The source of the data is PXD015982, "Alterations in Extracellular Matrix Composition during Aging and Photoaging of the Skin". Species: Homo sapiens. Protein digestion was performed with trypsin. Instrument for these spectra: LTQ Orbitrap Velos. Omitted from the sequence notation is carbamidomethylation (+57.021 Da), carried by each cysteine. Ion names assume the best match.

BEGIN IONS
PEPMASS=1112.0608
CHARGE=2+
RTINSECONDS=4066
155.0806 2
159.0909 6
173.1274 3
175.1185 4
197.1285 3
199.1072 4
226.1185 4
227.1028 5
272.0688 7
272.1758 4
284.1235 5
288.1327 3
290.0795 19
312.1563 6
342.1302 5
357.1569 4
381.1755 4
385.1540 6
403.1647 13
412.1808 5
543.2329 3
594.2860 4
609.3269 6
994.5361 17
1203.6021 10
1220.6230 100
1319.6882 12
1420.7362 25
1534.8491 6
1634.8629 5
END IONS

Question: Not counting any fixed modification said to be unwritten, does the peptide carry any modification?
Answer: None.

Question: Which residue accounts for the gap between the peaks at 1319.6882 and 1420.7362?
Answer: Taking the difference yields 101.0480, in agreement with threonine (T), residue mass 101.0477.

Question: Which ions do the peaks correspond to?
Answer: 1220.6230 = y11, 1420.7362 = y13, 290.0795 = b2, 994.5361 = y9, 403.1647 = b3, 1319.6882 = y12, 1203.6021 = y11-NH3, 272.0688 = b2-H2O, 159.0909 = immonium W, 609.3269 = y5, 385.1540 = b3-H2O, 284.1235 = internal PEG, 1634.8629 = y15, 412.1808 = internal PEGQ, 227.1028 = internal PE, 175.1185 = y1, 199.1072 = internal PE-CO, 288.1327 = internal WT, 197.1285 = internal VP

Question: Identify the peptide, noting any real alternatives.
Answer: ECIWTITVPEGQTVSLSFR [firm]

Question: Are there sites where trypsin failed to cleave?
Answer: None.

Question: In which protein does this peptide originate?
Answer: Procollagen C-endopeptidase enhancer 1 (PCOLCE, Q15113), residues 62 to 80.

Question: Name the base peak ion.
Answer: The peak at m/z 1220.6230 belongs to y11, i.e. the last 11 residues (PEGQTVSLSFR), charge 1+.

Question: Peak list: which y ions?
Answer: y1, y5, y9, y11, y12, y13 and y15.